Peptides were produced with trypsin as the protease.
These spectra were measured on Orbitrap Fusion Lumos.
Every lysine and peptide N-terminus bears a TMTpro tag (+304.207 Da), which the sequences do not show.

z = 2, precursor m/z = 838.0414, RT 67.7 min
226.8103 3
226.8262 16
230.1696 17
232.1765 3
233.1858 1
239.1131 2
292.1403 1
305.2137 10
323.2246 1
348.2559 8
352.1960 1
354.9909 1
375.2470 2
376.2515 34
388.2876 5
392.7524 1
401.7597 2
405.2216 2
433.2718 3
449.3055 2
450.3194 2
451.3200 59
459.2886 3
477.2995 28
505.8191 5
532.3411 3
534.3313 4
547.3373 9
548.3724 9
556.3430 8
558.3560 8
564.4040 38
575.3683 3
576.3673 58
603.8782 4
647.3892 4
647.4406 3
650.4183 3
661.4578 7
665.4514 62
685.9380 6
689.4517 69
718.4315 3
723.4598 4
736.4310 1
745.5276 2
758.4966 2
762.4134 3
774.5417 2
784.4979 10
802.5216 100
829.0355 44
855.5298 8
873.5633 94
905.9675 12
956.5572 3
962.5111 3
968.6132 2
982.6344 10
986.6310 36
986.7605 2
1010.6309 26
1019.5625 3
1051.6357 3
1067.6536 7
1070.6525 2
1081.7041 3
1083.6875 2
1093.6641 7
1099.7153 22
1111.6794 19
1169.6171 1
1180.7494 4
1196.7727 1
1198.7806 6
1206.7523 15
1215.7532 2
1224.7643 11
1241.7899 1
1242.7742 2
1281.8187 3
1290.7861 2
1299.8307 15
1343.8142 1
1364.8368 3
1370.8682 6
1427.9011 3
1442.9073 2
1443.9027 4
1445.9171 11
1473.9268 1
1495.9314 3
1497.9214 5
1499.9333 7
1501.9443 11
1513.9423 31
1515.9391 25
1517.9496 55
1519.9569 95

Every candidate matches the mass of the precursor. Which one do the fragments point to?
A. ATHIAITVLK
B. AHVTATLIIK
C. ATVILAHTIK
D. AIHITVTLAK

ATVILAHTIK, candidate C. Matching the b and y ions to the spectrum gives 10 for A, 8 for B, 17 for C and 5 for D.

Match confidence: almost certain, 99%
Peaks accounted for: b4 = 689.4517; y3 = 665.4514; y1 = 451.3200; b3 = 576.3673; p-H2O++ = 829.0355; y2 = 564.4040; y6 = 986.6310; b1 = 376.2515; b2 = 477.2995; b7 = 1010.6309; y7 = 1099.7153; b8 = 1111.6794; b9-H2O = 1206.7523; y9 = 1299.8307; b9 = 1224.7643; a7 = 982.6344; intact tag = 305.2137; y4-H2O = 784.4979; a3 = 548.3724; b8-H2O++ = 547.3373; b3-H2O = 558.3560; a1 = 348.2559; y5-H2O = 855.5298; b8++ = 556.3430; a4 = 661.4578; b8-H2O = 1093.6641; y8 = 1198.7806; b7++ = 505.8191; b9-H2O++ = 603.8782; y3-H2O = 647.4406; y9-H2O = 1281.8187; y9++ = 650.4183; y7-H2O = 1081.7041; b2-H2O = 459.2886; a8 = 1083.6875; y6-H2O = 968.6132; a2 = 449.3055; internal-HT = 239.1131; a9 = 1196.7727; internal-HTI = 352.1960